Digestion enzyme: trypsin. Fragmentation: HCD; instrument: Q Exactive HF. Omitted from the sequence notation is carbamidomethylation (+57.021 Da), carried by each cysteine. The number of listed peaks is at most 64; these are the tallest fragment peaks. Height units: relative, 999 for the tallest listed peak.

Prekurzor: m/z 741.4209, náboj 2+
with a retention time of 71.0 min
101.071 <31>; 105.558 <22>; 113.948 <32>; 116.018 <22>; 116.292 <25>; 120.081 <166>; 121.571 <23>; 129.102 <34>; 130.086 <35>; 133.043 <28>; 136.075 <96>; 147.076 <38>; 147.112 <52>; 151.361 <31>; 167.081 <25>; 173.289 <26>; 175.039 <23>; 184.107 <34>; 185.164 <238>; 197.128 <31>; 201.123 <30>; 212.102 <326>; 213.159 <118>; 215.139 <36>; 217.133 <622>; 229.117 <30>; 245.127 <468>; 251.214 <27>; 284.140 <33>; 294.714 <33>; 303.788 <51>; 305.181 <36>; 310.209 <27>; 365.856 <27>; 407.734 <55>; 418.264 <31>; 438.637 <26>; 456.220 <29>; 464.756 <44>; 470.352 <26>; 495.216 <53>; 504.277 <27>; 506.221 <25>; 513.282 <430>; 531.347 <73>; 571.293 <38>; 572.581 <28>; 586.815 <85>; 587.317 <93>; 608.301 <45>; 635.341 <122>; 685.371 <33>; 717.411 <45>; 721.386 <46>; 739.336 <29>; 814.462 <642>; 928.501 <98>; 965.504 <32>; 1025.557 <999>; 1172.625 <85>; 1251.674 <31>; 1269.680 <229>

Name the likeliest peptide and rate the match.
1. LVPFPNPADLIGTK, 0.99

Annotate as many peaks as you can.
imm F 120.081
y1-H2O 129.102
y1-NH3 130.086
y1 147.112
internal PN-CO 184.107
a2 185.164
internal VP 197.128
internal DL-CO 201.123
internal PN 212.102
b2 213.159
internal PF-CO 217.133
internal DL 229.117
internal PF 245.127
y3 305.181
b3 310.209
y8 2+ 407.734
y4 418.264
internal PFPN 456.220
y9 2+ 464.756
internal PNPAD 495.216
y10-H2O 2+ 504.277
y10 2+ 513.282
y5 531.347
y11 2+ 586.815
y11 2+ iso1 587.317
internal PNPADL 608.301
y12 2+ 635.341
y7 717.411
y8 814.462
y9 928.501
y10 1025.557
y11 1172.625
y12-H2O 1251.674
y12 1269.680

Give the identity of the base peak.
m/z 1025.557 is identified as y10, representing the last 10 residues (PNPADLIGTK), charge 1+.

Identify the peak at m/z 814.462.
The peak at m/z 814.462 is assigned to y8, which represents the last 8 residues (PADLIGTK), charge 1+.

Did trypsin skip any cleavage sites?
Zero.